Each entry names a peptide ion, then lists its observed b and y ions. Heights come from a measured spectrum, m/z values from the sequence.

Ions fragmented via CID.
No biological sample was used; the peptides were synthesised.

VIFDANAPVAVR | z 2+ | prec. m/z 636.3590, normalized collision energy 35
213.160:14.2 "b2"
274.187:6.3 "y2"
345.224:10.7 "y3"
360.228:5.2 "b3"
363.716:0.1 "y7++"
399.235:4.0 "y8++"
444.293:1.9 "y4"
456.749:0.5 "y9++"
475.255:10.1 "b4"
530.283:54.2 "y10++"
541.346:100.0 "y5"
546.292:22.0 "b5"
586.825:6.2 "y11++"
612.383:39.9 "y6"
660.335:11.3 "b6"
726.426:57.5 "y7"
731.372:33.0 "b7"
797.463:23.6 "y8"
828.425:4.3 "b8"
912.490:31.8 "y9"
927.493:5.4 "b9"
998.531:4.5 "b10"
1059.558:67.3 "y10"
1097.599:13.3 "b11"
1172.642:0.1 "y11"

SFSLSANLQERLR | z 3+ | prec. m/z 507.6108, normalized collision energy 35
175.119:2.9 "y1"
222.656:0.5 "y3++"
235.108:15.8 "b2"
287.177:0.8 "y4++"
288.203:2.1 "y2"
322.140:3.8 "b3"
351.206:1.4 "y5++"
407.748:6.0 "y6++"
435.224:2.9 "b4"
444.304:3.2 "y3"
464.770:3.5 "y7++"
500.288:8.4 "y8++"
522.256:1.2 "b5"
543.804:15.7 "y9++"
573.347:1.5 "y4"
593.293:1.2 "b6"
600.346:15.5 "y10++"
617.315:1.3 "b11++"
643.862:100.0 "y11++"
673.857:1.1 "b12++"
701.405:0.8 "y5"
707.336:0.5 "b7"
717.397:2.5 "y12++"
814.489:0.9 "y6"
820.420:0.2 "b8"
928.532:0.2 "y7"
948.479:0.1 "b9"
1086.601:0.1 "y9"
1433.786:0.1 "y12"

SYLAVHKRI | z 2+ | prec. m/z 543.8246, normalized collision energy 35
251.103:39.0 "b2"
277.182:11.6 "y4++"
288.203:18.4 "y2"
326.716:8.0 "y5++"
336.179:0.6 "b6++"
362.235:38.9 "y6++"
364.187:41.1 "b3"
400.227:0.8 "b7++"
416.298:33.7 "y3"
418.777:100.0 "y7++"
435.224:31.4 "b4"
478.277:51.3 "b8++"
500.309:12.5 "y8++"
534.292:47.5 "b5"
553.357:84.2 "y4"
652.425:60.8 "y5"
671.351:16.7 "b6"
723.462:74.3 "y6"
799.446:13.5 "b7"
836.547:31.6 "y7"
955.547:0.4 "b8"
999.610:0.2 "y8"

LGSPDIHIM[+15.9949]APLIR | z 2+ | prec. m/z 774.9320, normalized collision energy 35
258.145:3.4 "b3"
288.203:2.3 "y2"
355.198:3.0 "b4"
401.287:3.2 "y3"
415.252:5.8 "y7++"
417.229:1.2 "b8++"
470.225:12.3 "b5"
483.781:9.8 "y8++"
498.340:24.9 "y4"
526.266:3.1 "b10++"
540.323:31.5 "y9++"
569.377:22.6 "y5"
583.309:7.9 "b6"
597.837:5.2 "y10++"
631.334:2.5 "b12++"
646.363:100.0 "y11++"
687.876:20.1 "b13++"
689.879:37.5 "y12++"
716.412:40.5 "y6"
718.390:44.4 "y13++"
720.367:32.4 "b7"
829.496:37.7 "y7"
833.452:33.7 "b8"
966.555:68.5 "y8"
980.487:13.0 "b9"
1051.524:13.3 "b10"
1079.639:30.9 "y9"
1148.577:1.8 "b11"
1194.666:6.0 "y10"
1261.661:3.3 "b12"
1291.719:4.4 "y11"
1374.745:20.7 "b13"
1378.751:0.3 "y12"
1435.773:0.8 "y13"

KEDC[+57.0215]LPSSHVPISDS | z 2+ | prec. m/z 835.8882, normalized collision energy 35
258.145:0.5 "b2"
308.109:1.0 "y3"
373.172:1.9 "b3"
421.193:0.5 "y4"
421.206:0.5 "y8++"
518.246:48.4 "y5"
527.735:3.0 "b9++"
533.202:1.0 "b4"
569.791:0.3 "y11++"
577.269:4.8 "b10++"
617.314:5.4 "y6"
625.795:2.5 "b11++"
646.286:13.8 "b5"
682.337:15.8 "b12++"
725.853:5.1 "b13++"
743.339:0.9 "b6"
754.373:1.9 "y7"
771.841:0.8 "y14++"
783.367:28.6 "b14++"
830.371:0.3 "b7"
841.405:0.2 "y8"
917.403:1.6 "b8"
928.437:1.2 "y9"
1025.490:21.5 "y10"
1054.462:8.4 "b9"
1138.574:1.2 "y11"
1153.531:100.0 "b10"
1250.583:0.2 "b11"
1298.604:3.5 "y12"
1363.667:0.3 "b12"
1413.631:2.3 "y13"
1450.699:0.1 "b13"
1542.674:1.1 "y14"

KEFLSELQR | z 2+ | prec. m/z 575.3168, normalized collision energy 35
175.119:2.5 "y1"
258.145:8.7 "b2"
273.156:0.1 "y4++"
303.168:4.1 "b5++"
303.178:4.1 "y2"
367.690:1.0 "b6++"
373.214:0.7 "y6++"
405.213:7.5 "b3"
416.262:17.1 "y3"
424.232:0.6 "b7++"
446.748:0.4 "y7++"
488.261:0.3 "b8++"
511.269:1.7 "y8++"
518.297:12.6 "b4"
545.304:13.4 "y4"
605.329:2.5 "b5"
632.336:66.7 "y5"
734.372:8.9 "b6"
745.420:39.1 "y6"
847.456:3.9 "b7"
892.489:100.0 "y7"
975.515:5.4 "b8"
1021.531:86.4 "y8"

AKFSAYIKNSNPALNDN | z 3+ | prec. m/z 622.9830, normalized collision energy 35
200.139:1.4 "b2"
248.088:4.8 "y2"
253.142:0.3 "b5++"
347.208:1.1 "b3"
362.131:9.1 "y3"
391.216:2.4 "b7++"
434.240:2.7 "b4"
455.263:5.7 "b8++"
475.215:9.1 "y4"
505.277:4.6 "b5"
512.285:4.9 "b9++"
543.762:6.9 "y10++"
546.252:3.5 "y5"
555.801:17.4 "b10++"
600.304:8.3 "y11++"
612.822:34.0 "b11++"
643.305:23.1 "y6"
661.349:4.2 "b12++"
668.340:6.8 "b6"
681.836:1.5 "y12++"
696.867:45.2 "b13++"
753.409:92.4 "b14++"
757.348:6.1 "y7"
781.424:17.8 "b7"
810.431:57.9 "b15++"
834.405:5.0 "y15++"
844.380:2.1 "y8"
867.944:100.0 "b16++"
898.452:0.7 "y16++"
909.519:0.6 "b8"
958.422:6.7 "y9"
1023.562:0.1 "b9"
1086.517:1.0 "y10"
1110.594:0.1 "b10"
1224.637:0.2 "b11"

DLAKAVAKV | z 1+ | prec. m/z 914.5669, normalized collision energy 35
300.155:2.3 "b3"
317.218:1.1 "y3"
416.287:1.7 "y4"
428.250:7.1 "b4"
487.324:8.5 "y5"
499.287:18.2 "b5"
598.356:53.3 "b6"
615.419:6.1 "y6"
669.393:56.6 "b7"
686.456:4.6 "y7"
797.488:100.0 "b8"
799.540:48.4 "y8"

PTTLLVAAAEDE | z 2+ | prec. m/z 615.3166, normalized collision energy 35
199.108:3.1 "b2"
263.087:13.0 "y2"
300.155:9.3 "b3"
392.130:5.4 "y3"
413.239:19.6 "b4"
463.167:20.6 "y4"
526.324:31.8 "b5"
534.204:17.0 "y5"
605.241:100.0 "y6"
625.392:55.9 "b6"
696.429:13.2 "b7"
704.310:9.6 "y7"
767.466:31.5 "b8"
817.394:2.8 "y8"
838.503:7.5 "b9"
930.478:1.1 "y9"
967.546:21.9 "b10"
1031.526:0.5 "y10"
1082.573:31.2 "b11"
1132.573:0.1 "y11"

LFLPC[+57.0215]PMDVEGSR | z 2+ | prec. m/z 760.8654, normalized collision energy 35
261.160:6.2 "b2"
262.151:0.6 "y2"
319.172:0.8 "y3"
331.659:0.4 "y6++"
374.244:3.8 "b3"
397.179:0.2 "y7++"
448.215:1.0 "y4"
471.297:0.3 "b4"
525.721:1.0 "y9++"
547.283:3.1 "y5"
574.247:100.0 "y10++"
630.789:34.5 "y11++"
631.327:34.5 "b5"
662.310:1.0 "y6"
704.323:9.1 "y12++"
728.380:3.7 "b6"
793.351:0.8 "y7"
859.420:0.7 "b7"
890.404:14.7 "y8"
974.447:1.0 "b8"
1050.434:2.0 "y9"
1073.516:1.0 "b9"
1147.487:32.8 "y10"
1202.558:0.4 "b10"
1259.580:0.4 "b11"
1260.571:2.8 "y11"
1346.612:0.6 "b12"

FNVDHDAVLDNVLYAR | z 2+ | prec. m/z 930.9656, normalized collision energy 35
262.119:1.8 "b2"
361.187:0.9 "b3"
409.219:15.3 "y3"
476.214:5.9 "b4"
482.267:0.8 "y8++"
506.248:0.8 "b9++"
522.303:17.3 "y4"
563.762:0.3 "b10++"
567.319:0.8 "y10++"
613.273:18.7 "b5"
621.372:8.7 "y5"
670.318:3.6 "b12++"
726.859:0.4 "b13++"
728.300:43.6 "b6"
735.415:73.5 "y6"
750.876:23.9 "y13++"
799.337:30.4 "b7"
800.410:39.0 "y14++"
808.391:1.1 "b14++"
843.910:1.5 "b15++"
850.442:47.8 "y7"
898.405:58.1 "b8"
963.526:100.0 "y8"
1011.489:22.5 "b9"
1062.594:46.6 "y9"
1126.516:38.2 "b10"
1133.631:82.5 "y10"
1240.559:6.5 "b11"
1248.658:56.5 "y11"
1339.628:17.2 "b12"
1385.717:23.3 "y12"
1452.712:13.2 "b13"
1500.744:11.1 "y13"
1599.812:2.3 "y14"
1615.775:4.8 "b14"
1686.812:6.2 "b15"

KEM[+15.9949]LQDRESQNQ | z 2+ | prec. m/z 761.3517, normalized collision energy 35
258.145:2.1 "b2"
261.119:4.3 "y2"
381.179:2.2 "b6++"
381.180:2.2 "y6++"
389.178:2.3 "y3"
405.180:1.4 "b3"
459.229:2.7 "b7++"
476.210:2.3 "y4"
518.264:5.0 "b4"
559.265:3.9 "y9++"
567.266:4.0 "b9++"
605.253:3.9 "y5"
631.296:29.3 "b10++"
632.783:20.6 "y10++"
646.323:2.8 "b5"
688.317:72.9 "b11++"
697.304:23.6 "y11++"
761.350:0.9 "b6"
761.354:0.9 "y6"
876.381:3.2 "y7"
917.451:4.0 "b7"
1004.439:6.1 "y8"
1046.494:4.2 "b8"
1117.523:1.8 "y9"
1133.526:3.3 "b9"
1261.584:54.9 "b10"
1264.559:6.8 "y10"
1375.627:100.0 "b11"
1393.601:1.2 "y11"